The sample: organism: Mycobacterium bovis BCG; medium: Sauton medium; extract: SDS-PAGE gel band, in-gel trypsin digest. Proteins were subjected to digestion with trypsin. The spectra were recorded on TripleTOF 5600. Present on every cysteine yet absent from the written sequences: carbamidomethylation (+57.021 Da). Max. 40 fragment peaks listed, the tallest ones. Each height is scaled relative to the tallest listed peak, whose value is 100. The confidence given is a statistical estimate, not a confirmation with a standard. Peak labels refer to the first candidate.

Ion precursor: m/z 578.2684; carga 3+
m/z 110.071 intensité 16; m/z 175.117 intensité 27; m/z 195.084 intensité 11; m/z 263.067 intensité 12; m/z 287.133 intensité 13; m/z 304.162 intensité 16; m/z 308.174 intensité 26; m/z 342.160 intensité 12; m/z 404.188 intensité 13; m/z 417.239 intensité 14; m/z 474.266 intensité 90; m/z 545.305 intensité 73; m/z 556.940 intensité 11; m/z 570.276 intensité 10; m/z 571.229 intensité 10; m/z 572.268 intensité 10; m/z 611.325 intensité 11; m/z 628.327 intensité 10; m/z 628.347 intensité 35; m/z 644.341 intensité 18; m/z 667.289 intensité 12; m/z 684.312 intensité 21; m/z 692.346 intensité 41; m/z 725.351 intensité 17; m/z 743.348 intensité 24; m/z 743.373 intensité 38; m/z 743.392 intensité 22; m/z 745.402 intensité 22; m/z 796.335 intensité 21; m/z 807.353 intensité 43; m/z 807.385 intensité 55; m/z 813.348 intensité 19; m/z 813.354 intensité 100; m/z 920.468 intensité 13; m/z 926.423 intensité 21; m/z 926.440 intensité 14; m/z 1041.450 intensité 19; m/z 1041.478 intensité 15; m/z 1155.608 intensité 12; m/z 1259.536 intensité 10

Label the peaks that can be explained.
m/z 175.117: y1+
m/z 304.162: y2+
m/z 417.239: y3+
m/z 474.266: y4+
m/z 545.305: y5+
m/z 692.346: y6+
m/z 807.353: y7+
m/z 404.188: y7++
m/z 920.468: y8+
m/z 308.174: b3+
m/z 570.276: b5+
m/z 684.312: b6+
m/z 813.354: b7+
m/z 926.440: b8+
m/z 1041.450: b9+
m/z 1259.536: b11+
m/z 287.133: y2-NH3+
m/z 628.347: y6-CH4SO+
m/z 743.373: y7-CH4SO+
m/z 667.289: b6-NH3+
m/z 796.335: b7-NH3+
m/z 556.940: p-CH4SO+++
m/z 572.268: p-H2O+++
m/z 195.084: internal GH
m/z 263.067: internal DM(+15.99)
m/z 342.160: internal GHF
m/z 110.071: imm(H)

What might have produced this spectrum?
IGHFDNEIDM(+15.99)AGLER
Confidence: 99%